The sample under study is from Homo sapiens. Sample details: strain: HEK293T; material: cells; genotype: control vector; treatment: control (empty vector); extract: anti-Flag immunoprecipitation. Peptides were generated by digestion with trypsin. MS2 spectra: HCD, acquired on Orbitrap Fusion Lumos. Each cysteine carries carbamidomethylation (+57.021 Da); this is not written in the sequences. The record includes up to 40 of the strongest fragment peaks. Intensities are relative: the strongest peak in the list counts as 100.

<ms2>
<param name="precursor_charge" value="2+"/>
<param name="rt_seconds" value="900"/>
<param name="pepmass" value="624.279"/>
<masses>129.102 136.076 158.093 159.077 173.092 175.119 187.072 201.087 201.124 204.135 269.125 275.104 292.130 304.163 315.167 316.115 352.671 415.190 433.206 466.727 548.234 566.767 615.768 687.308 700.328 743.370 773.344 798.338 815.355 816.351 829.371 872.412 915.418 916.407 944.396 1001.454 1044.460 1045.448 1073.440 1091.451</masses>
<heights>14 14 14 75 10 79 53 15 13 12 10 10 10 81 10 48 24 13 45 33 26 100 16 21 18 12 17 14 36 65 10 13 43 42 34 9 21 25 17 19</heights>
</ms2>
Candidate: DAEVERDEER (99%)
PTMs: none; Elemental formula: C48H78N16O23; Theoretical neutral mass: 1246.5426 Da; Bonds covered: 8 of 9; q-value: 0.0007; Protein match: Myosin-14 (MYH14, Q7Z406); Order taken from the database: V4-E5
Assigned peaks:
y1-NH3 158.093
a2 159.077
int. AE-CO 173.092
y1 175.119
b2 187.072
int. AE 201.087
y2 304.163
b3 316.115
y5^2 352.671
y3 433.206
y7^2 466.727
y4 548.234
y9^2 566.767
precursor-NH3^2 615.768
y5-NH3 687.308
b6 700.328
b7 815.355
y6-NH3 816.351
y7-NH3 915.418
a8 916.407
b8 944.396
y8-NH3 1044.460
a9 1045.448
b9 1073.440